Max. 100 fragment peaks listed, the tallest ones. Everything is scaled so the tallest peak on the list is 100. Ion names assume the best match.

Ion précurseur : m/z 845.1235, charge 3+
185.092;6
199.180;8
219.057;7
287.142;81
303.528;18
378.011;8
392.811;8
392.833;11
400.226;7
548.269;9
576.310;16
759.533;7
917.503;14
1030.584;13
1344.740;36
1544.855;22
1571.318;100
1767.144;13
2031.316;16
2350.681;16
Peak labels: 576.310: y5; 917.503: y8 +ILD; 1030.584: y9 +L; 1344.740: y12 +NSI; 1544.855: y14 +SI; 287.142: b2 +(+42.01)-ML; 400.226: b3 +L; 185.092: PS internal; 548.269: PSLYS internal
Possible identities:
- (+42.01)-MLLEPSLYSINSILILDSEGKR [0.90]
Modified residues: acetylation on the N-terminus
Precursor mass error: -0.9 ppm
Backbone bonds with an ion: 7 of 21
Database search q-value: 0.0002
Protein match: Coatomer subunit zeta (G4V8D5)
Order not fixed by the main ion series: M1-L2, E4-Y8, S9-I10, N11-I13, I15-D17, S18-R22

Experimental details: Biological source: Schistosoma mansoni. Experimental condition: material: esophageal fragment; time: adult, 45 days after mouse infection. For digestion, trypsin was used.